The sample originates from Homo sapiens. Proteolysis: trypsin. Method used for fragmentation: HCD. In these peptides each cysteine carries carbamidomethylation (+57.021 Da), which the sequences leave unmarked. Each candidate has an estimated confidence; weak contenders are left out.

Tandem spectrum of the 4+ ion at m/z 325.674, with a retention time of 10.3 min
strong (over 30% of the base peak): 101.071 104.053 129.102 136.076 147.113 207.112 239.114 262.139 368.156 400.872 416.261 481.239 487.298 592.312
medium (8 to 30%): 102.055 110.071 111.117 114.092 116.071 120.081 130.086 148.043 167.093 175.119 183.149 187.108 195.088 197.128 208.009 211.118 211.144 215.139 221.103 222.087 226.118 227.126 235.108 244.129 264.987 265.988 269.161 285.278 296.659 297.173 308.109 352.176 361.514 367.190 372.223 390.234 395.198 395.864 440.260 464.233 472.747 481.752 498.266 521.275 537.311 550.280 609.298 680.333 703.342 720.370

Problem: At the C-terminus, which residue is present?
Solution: Lysine (K).

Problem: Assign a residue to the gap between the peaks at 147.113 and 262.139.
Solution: A difference of 115.026 is observed; it matches aspartate (D), residue mass 115.027.

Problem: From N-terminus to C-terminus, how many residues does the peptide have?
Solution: Residues: 11.

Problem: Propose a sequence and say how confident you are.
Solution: VTHELQAMKDK (99%)

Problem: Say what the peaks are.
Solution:
ion	m/z
y1 +K	147.113
y2 +D	262.139
y3 +K	390.234
y4 +M	521.275
y5 +A	592.312
y5²⁺	296.659
y6 +Q	720.370
y8²⁺ +EL	481.752
y9²⁺ +H	550.280
y9³⁺	367.190
y10³⁺ +T	400.872
y1-H2O	129.102
y1-NH3	130.086
y2-H2O	244.129
y3-H2O	372.223
y3-NH3²⁺	187.108
y6-NH3	703.342
y6-NH3²⁺	352.176
y8-H2O²⁺	472.747
internal THE	368.156
internal THEL	481.239
Q immonium	101.071
E immonium	102.055
M immonium	104.053
H immonium	110.071